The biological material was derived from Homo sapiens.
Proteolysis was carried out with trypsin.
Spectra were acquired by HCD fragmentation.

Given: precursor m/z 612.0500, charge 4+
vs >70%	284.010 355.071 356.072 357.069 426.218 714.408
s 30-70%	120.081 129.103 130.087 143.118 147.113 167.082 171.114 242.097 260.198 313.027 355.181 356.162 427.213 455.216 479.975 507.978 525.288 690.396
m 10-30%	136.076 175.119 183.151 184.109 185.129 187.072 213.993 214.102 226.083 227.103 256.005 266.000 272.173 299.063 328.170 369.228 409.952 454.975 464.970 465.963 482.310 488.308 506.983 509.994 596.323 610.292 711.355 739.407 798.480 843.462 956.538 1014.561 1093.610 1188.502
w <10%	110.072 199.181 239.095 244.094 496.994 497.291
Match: QMIAVADEN[Deamidated]QNHHLEPEEVLK (prob. 35%); else QMIAVADENQN[Deamidated]HHLEPEEVLK (prob. 30%); else QMIAVADENQ[Deamidated]NHHLEPEEVLK (prob. 20%)
The peaks do not settle the modification site.
Protein's organism: Homo sapiens
Explained peaks (best match): 110.07 is Imm-H, 129.10 is y1-H2O, 130.09 is y1-NH3, 147.11 is y1, 242.10 is b2-H2O, 260.20 is y2, 355.18 is b3-H2O, 356.16 is b3-NH3, 426.22 is b4-H2O, 455.22 is int(PEEV), 488.31 is y4, 525.29 is b5-H2O, 596.32 is b6-H2O, 610.29 is b16+++, 711.36 is b7-H2O, 714.41 is y6, 843.46 is y7, 956.54 is y8, 1093.61 is y9